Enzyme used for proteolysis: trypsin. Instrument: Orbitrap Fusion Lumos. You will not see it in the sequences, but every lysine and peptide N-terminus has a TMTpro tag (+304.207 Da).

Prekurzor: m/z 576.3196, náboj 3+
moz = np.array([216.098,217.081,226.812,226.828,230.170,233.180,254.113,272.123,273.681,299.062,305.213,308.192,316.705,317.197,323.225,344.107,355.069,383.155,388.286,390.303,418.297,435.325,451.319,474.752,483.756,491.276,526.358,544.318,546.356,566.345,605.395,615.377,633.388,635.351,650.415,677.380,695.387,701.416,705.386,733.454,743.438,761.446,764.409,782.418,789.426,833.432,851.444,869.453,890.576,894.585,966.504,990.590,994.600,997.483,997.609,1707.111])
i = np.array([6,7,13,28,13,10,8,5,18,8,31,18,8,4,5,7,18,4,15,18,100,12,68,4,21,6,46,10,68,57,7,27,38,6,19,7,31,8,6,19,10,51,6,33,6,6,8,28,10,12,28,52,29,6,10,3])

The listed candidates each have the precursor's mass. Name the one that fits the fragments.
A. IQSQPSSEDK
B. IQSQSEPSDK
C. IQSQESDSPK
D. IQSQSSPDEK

The answer is A.

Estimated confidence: very high, 99%
Annotated peaks:
451.319	y1
566.345	y2
695.387	y3
782.418	y4
869.453	y5
966.504	y6
483.756	y6²⁺
418.297	b1
546.356	b2
633.388	b3
761.446	b4
677.380	y3-H2O
764.409	y4-H2O
851.444	y5-H2O
474.752	y6-H2O²⁺
615.377	b3-H2O
743.438	b4-H2O
390.303	a1
605.395	a3
733.454	a4
216.098	int(QS)
217.081	int(SE)
254.113	int(PSS-H2O)
272.123	int(PSS)
305.213	whole tag